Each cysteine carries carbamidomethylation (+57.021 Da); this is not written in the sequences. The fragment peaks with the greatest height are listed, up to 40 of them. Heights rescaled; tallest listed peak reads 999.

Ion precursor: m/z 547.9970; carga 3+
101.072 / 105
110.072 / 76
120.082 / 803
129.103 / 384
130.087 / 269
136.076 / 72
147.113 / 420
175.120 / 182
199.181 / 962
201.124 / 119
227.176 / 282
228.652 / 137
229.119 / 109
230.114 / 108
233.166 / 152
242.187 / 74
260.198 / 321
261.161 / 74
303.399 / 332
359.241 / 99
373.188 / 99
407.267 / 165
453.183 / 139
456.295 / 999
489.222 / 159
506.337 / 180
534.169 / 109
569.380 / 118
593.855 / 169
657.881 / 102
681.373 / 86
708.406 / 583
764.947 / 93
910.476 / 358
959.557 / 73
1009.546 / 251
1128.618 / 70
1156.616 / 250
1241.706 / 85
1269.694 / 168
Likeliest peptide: LLTQARPQLDVFLK
ID confidence: near certain, 99%
Other contenders: none
Molecular formula: C76H128N20O20 | Precursor error: +4.7 ppm | Matched intensity: 59% | Bond coverage: 9 of 13 | Source protein: ATP synthase subunit g (ATPsynG, Q9VKM3) | Organism: Drosophila melanogaster | Residues whose order the peaks leave open: A5-R6, P7-D10
What each peak is: 199.181 [a2], 120.082 [Imm-F], 708.406 [y12^2+], 147.113 [y1], 129.103 [y1-H2O], 260.198 [y2], 227.176 [b2], 130.087 [y1-NH3], 506.337 [y4], 593.855 [y10^2+], 407.267 [y3], 233.166 [internal-FL-CO], 201.124 [internal-LD-CO], 229.119 [internal-LD], 230.114 [internal-TQ], 101.072 [Imm-Q], 657.881 [y11^2+], 764.947 [y13^2+], 261.161 [internal-FL], 242.187 [y2-H2O], 959.557 [y8]

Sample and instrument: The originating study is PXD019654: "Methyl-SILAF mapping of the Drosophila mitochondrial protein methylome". This one is from Drosophila melanogaster. The protein sample was treated with trypsin for digestion. Fragmented using HCD.